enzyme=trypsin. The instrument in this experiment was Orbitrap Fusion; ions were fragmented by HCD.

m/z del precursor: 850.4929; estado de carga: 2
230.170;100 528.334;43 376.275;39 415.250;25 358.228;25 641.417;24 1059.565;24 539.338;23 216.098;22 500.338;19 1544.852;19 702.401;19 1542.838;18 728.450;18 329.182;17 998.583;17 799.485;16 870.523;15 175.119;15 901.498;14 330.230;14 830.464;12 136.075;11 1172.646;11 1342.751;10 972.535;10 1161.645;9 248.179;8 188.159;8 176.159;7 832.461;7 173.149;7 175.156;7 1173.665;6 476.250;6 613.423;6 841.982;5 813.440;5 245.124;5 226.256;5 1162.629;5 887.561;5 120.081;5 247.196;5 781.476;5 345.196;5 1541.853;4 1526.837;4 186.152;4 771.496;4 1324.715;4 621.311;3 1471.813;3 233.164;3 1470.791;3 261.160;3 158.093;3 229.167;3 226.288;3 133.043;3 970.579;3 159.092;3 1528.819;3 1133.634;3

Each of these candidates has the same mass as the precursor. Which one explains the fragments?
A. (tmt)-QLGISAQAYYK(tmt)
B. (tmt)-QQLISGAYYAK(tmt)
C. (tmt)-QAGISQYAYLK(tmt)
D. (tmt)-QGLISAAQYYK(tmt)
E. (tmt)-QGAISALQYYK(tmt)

Result: D, (tmt)-QGLISAAQYYK(tmt). The matched b and y ions number 16 for A, 6 for B, 4 for C, 19 for D and 11 for E.

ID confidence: 99%
Peak assignments: 136.075 (immonium Y), 230.170 (cleaved tag), 330.230 (a1), 358.228 (b1), 376.275 (y1), 415.250 (b2), 500.338 (a3), 528.334 (b3), 539.338 (y2), 613.423 (a4), 641.417 (b4), 702.401 (y3), 728.450 (b5), 771.496 (a6), 781.476 (b6-H2O), 799.485 (b6), 813.440 (y4-NH3), 830.464 (y4), 841.982 (prec-NH3 2+), 870.523 (b7), 901.498 (y5), 972.535 (y6), 998.583 (b8), 1059.565 (y7), 1161.645 (b9), 1172.646 (y8), 1324.715 (b10), 1342.751 (y10)